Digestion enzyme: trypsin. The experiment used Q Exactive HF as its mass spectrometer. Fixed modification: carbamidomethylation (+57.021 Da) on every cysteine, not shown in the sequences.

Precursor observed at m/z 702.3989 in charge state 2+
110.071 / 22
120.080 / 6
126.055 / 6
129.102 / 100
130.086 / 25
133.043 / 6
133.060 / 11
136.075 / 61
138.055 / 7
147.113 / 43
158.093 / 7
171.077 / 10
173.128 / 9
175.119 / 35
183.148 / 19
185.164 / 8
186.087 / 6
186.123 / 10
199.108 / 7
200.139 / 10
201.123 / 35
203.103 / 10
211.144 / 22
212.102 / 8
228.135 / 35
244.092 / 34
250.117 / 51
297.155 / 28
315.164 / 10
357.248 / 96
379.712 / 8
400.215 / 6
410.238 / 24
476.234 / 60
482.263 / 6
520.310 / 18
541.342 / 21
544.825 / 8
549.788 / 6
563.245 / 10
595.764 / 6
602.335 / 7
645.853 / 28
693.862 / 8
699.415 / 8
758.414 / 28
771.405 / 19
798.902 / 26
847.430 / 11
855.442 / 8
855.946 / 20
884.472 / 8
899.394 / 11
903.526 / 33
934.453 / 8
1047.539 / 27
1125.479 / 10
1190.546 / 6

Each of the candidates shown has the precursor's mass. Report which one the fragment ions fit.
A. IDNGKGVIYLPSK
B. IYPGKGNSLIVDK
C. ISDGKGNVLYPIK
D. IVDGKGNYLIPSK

C (ISDGKGNVLYPIK). Matched b and y ion counts: 2 for A, 2 for B, 11 for C and 3 for D.

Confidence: 99%
Explained peaks: 129.102 is y1-H2O, 357.248 is y3, 136.075 is imm Y, 147.113 is y1, 201.123 is b2, 903.526 is y8, 645.853 is y12++, 1047.539 is b10, 130.086 is y1-NH3, 771.405 is b8, 520.310 is y4, 173.128 is a2, 544.825 is y10++, 884.472 is b9, 602.335 is y11++